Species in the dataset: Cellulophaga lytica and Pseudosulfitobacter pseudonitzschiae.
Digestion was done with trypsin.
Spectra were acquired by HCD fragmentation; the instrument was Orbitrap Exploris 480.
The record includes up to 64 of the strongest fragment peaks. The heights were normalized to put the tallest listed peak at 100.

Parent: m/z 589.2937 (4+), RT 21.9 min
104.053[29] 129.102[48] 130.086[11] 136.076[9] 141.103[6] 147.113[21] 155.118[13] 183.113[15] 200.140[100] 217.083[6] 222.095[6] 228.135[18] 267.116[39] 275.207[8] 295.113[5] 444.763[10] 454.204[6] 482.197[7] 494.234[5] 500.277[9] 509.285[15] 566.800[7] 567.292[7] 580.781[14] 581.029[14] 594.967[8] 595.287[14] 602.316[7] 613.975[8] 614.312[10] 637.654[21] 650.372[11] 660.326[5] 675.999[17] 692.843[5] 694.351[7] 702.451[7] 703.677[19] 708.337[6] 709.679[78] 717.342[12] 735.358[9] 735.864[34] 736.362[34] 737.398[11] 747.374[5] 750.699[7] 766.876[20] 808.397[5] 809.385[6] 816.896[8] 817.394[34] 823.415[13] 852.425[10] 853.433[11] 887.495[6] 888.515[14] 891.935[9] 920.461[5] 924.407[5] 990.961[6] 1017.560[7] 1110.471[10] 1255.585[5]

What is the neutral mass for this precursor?
2353.146 Da, which is the difference m/z − 1.00728 multiplied by 4.

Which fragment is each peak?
[(200.140, "a2"), (709.679, "y20 3+"), (129.102, "y1-H2O"), (637.654, "y18 3+"), (147.113, "y1"), (766.876, "y14 2+"), (228.135, "b2"), (675.999, "y19 3+"), (509.285, "y9 2+"), (888.515, "y8"), (823.415, "y15 2+"), (717.342, "y13 2+"), (130.086, "y1-NH3"), (614.312, "y17 3+ 13C"), (444.763, "y8 2+"), (500.277, "y9-H2O 2+"), (275.207, "y2"), (594.967, "y16 3+"), (613.975, "y17 3+"), (602.316, "y11 2+"), (566.800, "y10 2+"), (702.451, "y6"), (1017.560, "y9"), (217.083, "internal TD"), (708.337, "y13-H2O 2+"), (920.461, "y17 2+"), (747.374, "y21 3+")]

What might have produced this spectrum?
NITDAGHLVDDADEGEDKIAKK
Match confidence: 0.99
Alternatives: none close

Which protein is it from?
Cysteine--tRNA ligase (cysS, F0RGD0, Cellulophaga lytica), residues 73 to 94.

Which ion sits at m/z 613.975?
The signal at m/z 613.975 corresponds to y17 3+, namely the last 17 residues (GHLVDDADEGEDKIAKK), charge 3+.

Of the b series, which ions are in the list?
b2.

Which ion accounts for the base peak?
The peak at m/z 200.140 is the ion a2, which here means the first 2 residues (NI), charge 1+, minus CO.